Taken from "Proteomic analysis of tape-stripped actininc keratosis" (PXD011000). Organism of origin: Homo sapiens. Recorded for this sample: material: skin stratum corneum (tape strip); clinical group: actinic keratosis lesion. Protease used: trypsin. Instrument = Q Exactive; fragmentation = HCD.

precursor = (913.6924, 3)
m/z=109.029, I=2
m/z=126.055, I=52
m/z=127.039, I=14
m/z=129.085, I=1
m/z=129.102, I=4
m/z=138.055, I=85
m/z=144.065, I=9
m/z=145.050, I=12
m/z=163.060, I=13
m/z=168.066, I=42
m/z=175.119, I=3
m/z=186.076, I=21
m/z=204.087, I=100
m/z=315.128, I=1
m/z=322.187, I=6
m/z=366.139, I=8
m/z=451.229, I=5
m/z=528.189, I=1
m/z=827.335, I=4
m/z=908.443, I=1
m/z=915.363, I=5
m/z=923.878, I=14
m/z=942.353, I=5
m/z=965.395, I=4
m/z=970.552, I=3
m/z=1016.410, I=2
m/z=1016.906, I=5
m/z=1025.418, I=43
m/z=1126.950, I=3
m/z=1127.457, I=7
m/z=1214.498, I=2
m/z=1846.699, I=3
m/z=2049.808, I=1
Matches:
  SN(+892.32)GTGSESGKDTC(+57.02)DEFR - very likely
Molecular formula: C105H167N25O58S
Precursor error: -2.0 ppm
Intensity explained: 75%
Backbone bonds with an ion: 7 of 16
Protein: Serine protease inhibitor Kazal-type 5 (SPINK5, Q9NQ38)
Residues: 762-778
Species: Homo sapiens
Peak identities:
| m/z | ion |
|---|---|
| 138.055 | HexNAc fragment oxonium |
| 144.065 | HexNAc fragment oxonium |
| 168.066 | HexNAc-2H2O oxonium |
| 175.119 | y1 |
| 186.076 | HexNAc-H2O oxonium |
| 204.087 | HexNAc oxonium |
| 322.187 | y2 |
| 366.139 | HexHexNAc oxonium |
| 451.229 | y3 |
| 528.189 | Hex2HexNAc oxonium |
| 827.335 | y6 |
| 923.878 | Y0^2+ |
| 942.353 | y7 |
| 1025.418 | Y1^2+ |
| 1126.950 | Y2^2+ |
| 1127.457 | y9 |
| 1214.498 | y10 |
| 2049.808 | Y1 |